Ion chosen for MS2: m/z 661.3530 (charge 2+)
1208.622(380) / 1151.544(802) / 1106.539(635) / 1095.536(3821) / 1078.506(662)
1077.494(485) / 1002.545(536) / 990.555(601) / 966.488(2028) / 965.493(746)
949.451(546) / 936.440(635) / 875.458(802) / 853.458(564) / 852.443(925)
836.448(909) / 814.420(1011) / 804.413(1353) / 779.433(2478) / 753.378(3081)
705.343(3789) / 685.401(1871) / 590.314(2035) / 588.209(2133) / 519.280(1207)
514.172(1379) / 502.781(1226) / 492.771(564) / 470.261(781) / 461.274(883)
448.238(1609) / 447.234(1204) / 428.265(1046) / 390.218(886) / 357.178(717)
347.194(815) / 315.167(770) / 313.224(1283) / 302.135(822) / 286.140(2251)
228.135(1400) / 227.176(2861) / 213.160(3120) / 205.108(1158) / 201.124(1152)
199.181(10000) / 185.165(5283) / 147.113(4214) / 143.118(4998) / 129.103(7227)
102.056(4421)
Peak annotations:
147.11,y1
461.27,y4
590.31,y5
753.38,y6
852.44,y7
966.49,y8
1095.54,y9
1208.62,y10
227.18,b2
470.26,b4
129.10,y1-H2O
1078.51,y9-NH3
199.18,a2
315.17,int QSV
357.18,int IEN
102.06,imm(E)
Suggested sequence: LIENVYEQSVK
Assignment confidence: 99%
Modifications: none; Monoisotopic mass: 1320.6925 Da; Matched intensity: 47%; Cleavages seen: 8 of 10; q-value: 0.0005; Organism: Plasmodium falciparum; Stretches of unproven order: Q8-V10

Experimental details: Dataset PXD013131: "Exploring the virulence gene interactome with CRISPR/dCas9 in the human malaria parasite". Taxonomy: Plasmodium falciparum 3D7. The sample: strain: 3D7. Protease for the digest: trypsin. The instrument in this experiment was Q Exactive HF-X; ions were fragmented by HCD.